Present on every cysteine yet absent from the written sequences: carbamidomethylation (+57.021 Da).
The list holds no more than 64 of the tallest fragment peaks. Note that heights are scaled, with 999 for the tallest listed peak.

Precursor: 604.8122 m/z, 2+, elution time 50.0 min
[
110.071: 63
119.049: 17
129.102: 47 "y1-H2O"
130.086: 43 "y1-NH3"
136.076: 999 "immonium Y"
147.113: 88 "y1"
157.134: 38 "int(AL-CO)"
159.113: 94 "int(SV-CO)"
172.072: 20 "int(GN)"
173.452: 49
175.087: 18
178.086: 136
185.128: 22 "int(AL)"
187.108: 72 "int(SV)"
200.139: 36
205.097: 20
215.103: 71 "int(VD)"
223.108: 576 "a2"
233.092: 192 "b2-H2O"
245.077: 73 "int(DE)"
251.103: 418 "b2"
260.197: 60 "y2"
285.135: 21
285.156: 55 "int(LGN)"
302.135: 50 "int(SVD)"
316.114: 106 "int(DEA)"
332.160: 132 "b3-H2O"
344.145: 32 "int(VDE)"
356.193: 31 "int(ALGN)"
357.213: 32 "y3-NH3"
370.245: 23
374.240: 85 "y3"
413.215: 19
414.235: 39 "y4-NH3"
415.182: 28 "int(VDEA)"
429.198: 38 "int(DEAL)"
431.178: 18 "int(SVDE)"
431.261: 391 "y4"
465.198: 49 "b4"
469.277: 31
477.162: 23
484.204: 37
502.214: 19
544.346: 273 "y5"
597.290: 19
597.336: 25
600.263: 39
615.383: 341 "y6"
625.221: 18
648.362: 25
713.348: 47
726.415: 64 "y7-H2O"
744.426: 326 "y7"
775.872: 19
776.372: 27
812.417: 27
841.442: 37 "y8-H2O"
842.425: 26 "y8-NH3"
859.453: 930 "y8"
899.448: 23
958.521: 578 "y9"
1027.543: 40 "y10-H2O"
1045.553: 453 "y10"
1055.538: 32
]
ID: YSVDEALGNIK [99%]
Theoretical neutral mass: 1207.6085 Da; Precursor error: +1.1 ppm; Matched intensity: 90%; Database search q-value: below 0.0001; Taxon: Sulfurospirillum multivorans; Precursor neutral mass: 1207.610 Da

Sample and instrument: Species listed for the study: Sulfurospirillum multivorans and Sulfurospirillum cavolei NBRC 109482. Protein cleavage by trypsin. The fragmentation method was HCD, and the measurements were made on Orbitrap Fusion.